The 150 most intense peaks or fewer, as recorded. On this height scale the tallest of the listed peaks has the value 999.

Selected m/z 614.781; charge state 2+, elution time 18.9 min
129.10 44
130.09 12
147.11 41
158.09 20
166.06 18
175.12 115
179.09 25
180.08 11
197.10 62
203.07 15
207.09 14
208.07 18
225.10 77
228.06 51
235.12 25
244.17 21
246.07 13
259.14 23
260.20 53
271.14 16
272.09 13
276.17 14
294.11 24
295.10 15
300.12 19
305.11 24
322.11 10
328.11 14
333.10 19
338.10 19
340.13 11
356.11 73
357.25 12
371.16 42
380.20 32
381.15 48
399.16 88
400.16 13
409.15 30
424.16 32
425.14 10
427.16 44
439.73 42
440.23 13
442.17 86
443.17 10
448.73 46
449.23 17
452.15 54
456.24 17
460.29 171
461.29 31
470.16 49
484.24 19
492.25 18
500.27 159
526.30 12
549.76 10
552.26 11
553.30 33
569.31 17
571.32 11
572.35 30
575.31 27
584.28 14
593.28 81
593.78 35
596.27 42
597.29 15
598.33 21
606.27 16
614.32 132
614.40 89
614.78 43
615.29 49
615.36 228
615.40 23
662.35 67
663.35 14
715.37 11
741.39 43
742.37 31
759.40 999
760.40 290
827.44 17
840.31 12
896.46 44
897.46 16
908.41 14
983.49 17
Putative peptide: (+43.01)-SDSHPSDALTR
Reliability: 99%
Chemical formula: C48H77N17O21
Calculated mass: 1227.5480 Da
Measured neutral mass: 1227.547 Da
Fragment annotation:
- y1-NH3, 158.09
- y1, 175.12
- SH-CO internal, 197.10
- DS internal, 203.07
- SH-H2O internal, 207.09
- SH internal, 225.10
- b2-H2O, 228.06
- HP internal, 235.12
- b2, 246.07
- y2-NH3, 259.14
- y2, 276.17
- PSD internal, 300.12
- a3, 305.11
- DSH-H2O internal, 322.11
- b3, 333.10
- DSH internal, 340.13
- PSDA internal, 371.16
- y7^2+, 380.20
- y8-H2O^2+, 439.73
- y8-H2O^2+ isotope, 440.23
- a4, 442.17
- a4 isotope, 443.17
- y8^2+, 448.73
- y8^2+ isotope, 449.23
- b4-H2O, 452.15
- y4, 460.29
- y4 isotope, 461.29
- b4, 470.16
- PSDAL internal, 484.24
- y9^2+, 492.25
- y10^2+, 549.76
- y5, 575.31
- prec-NH3^2+, 606.27
- prec^2+, 614.78
- prec^2+ isotope, 615.29
- y6, 662.35
- y6 isotope, 663.35
- y7-H2O, 741.39
- y7-NH3, 742.37
- y7, 759.40
- y7 isotope, 760.40
- b8, 840.31
- y8, 896.46
- y8 isotope, 897.46
- y9, 983.49

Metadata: The specimen is from Homo sapiens. Protein cleavage by trypsin. Fragmentation technique: HCD.